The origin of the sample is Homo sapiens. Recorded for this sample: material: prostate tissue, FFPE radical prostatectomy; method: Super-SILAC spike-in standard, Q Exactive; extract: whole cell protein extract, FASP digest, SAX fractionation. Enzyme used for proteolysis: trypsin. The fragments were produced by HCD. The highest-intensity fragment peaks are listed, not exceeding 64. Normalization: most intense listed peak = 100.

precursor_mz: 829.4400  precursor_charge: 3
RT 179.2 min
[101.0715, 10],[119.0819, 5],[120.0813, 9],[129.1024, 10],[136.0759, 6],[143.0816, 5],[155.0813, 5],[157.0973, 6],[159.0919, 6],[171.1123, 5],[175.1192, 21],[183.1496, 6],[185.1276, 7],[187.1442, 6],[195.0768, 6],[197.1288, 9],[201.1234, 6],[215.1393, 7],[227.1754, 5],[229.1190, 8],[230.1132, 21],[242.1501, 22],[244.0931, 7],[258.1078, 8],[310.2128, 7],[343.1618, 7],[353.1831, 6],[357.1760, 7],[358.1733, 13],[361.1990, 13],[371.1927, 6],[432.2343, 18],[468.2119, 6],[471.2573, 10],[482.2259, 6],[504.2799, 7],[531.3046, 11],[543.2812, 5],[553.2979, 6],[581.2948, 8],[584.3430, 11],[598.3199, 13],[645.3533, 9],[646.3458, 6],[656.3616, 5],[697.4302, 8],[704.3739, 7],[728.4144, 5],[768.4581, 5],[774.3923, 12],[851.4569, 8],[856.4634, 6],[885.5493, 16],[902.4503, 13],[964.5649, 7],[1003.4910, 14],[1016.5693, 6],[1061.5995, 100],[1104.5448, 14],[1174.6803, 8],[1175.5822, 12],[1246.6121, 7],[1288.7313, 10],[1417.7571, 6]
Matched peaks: y1 +R at 175.1192 | y2 +W at 361.1990 | y3 +A at 432.2343 | y4 +V at 531.3046 | y5 +N at 645.3533 | y6 +E at 774.3923 | y7 +Q at 902.4503 | y8 +T at 1003.4910 | y9 +T at 1104.5448 | y10 +A at 1175.5822 | y11 +A at 1246.6121 | b2 +TQ at 230.1132 | b3 +Q at 358.1733 | b4 +L at 471.2573 | b5 +L at 584.3430 | b6 +L at 697.4302 | b7 +A at 768.4581 | internal ENV at 343.1618 | internal LQE-H2O at 353.1831 | internal LQE at 371.1927 | immonium Q at 101.0715 | immonium W at 159.0919
Match: TQQLLLATLQEAATTQENVAWR selected as M+1 - probable, 85%
Molecular formula: C108H177N31O36
Explained intensity: 38%
Bonds covered: 17 of 21
Protein's organism: Homo sapiens